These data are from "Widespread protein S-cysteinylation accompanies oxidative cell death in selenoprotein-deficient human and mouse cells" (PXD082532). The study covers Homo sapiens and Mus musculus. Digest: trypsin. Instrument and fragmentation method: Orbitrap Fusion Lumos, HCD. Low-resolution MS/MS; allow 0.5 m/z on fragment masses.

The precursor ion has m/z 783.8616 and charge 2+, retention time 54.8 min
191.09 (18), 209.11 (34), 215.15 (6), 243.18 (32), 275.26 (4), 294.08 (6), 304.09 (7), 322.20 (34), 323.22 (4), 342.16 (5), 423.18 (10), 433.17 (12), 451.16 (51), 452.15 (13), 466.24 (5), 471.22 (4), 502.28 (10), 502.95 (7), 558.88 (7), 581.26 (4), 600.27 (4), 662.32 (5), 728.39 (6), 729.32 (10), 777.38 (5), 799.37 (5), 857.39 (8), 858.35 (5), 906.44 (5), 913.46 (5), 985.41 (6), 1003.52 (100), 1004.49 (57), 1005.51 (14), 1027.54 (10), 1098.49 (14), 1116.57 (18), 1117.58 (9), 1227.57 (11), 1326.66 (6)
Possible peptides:
#1 EGLELPEDEEEKK + a sodium ion in place of a proton (+21.982 Da) (site open), strong, 90%
Neutral mass: 1565.709 Da
Ions assigned: b(2)-H2O (191.09) | b(2) (209.11) | y(2) (275.26) | a(3) (294.08) | b(3)-H2O (304.09) | b(3) (322.20) | a(4) (423.18) | b(4)-H2O (433.17) | b(4) (451.16) | b(4) 13C (452.15) | y(8)++ (502.28) | y(9)++ (558.88) | y(5) (662.32) | y(6) (777.38) | y(7) (906.44) | y(8)-H2O (985.41) | y(8) (1003.52) | y(8) 13C (1004.49) | y(9)-H2O (1098.49) | y(9) (1116.57) | y(9) 13C (1117.58) | y(10)-H2O (1227.57)